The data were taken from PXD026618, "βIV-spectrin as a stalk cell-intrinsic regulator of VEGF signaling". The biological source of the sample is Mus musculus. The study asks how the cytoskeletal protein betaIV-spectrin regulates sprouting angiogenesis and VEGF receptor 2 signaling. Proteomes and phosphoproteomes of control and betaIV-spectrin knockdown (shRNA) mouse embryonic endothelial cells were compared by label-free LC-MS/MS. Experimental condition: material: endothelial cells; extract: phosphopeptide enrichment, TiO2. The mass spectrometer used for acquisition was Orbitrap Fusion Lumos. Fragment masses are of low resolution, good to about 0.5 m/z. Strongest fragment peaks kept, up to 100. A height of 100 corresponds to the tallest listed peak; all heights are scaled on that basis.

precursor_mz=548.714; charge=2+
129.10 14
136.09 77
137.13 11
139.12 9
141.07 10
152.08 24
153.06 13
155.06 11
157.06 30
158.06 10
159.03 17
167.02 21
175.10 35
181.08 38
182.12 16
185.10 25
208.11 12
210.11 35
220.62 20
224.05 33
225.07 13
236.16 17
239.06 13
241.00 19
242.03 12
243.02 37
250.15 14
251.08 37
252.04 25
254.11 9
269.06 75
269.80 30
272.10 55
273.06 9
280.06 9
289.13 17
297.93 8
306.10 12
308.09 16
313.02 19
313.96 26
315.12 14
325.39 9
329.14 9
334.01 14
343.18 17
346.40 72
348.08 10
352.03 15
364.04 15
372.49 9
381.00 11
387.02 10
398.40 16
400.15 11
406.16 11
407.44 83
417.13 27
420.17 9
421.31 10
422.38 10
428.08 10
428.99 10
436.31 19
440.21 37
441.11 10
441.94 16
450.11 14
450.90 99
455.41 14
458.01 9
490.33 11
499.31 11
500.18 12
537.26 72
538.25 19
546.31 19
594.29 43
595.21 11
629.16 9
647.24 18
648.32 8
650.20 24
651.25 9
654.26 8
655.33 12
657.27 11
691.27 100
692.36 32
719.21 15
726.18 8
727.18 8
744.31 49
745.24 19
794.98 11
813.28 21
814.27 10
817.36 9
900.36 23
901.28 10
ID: S[Phospho]AS[Phospho]PGPPPAR
Est. probability: 99%
Modifications: phosphorylation on S1 and phosphorylation on S3
Theoretical neutral mass: 1095.4151 Da
Source protein: Splicing factor, arginine/serine-rich 19 (Scaf1, Q5U4C3)
Protein's organism: Mus musculus
Peak identities: {"141.07": "b2-H3PO4", "157.06": "y1-H2O", "175.10": "y1", "239.06": "b2", "269.06": "y5²⁺", "308.09": "b3-H3PO4", "343.18": "y3", "346.40": "y7²⁺", "440.21": "y4", "441.11": "y4+i", "537.26": "y5", "538.25": "y5+i", "594.29": "y6", "595.21": "y6+i", "691.27": "y7", "692.36": "y7+i"}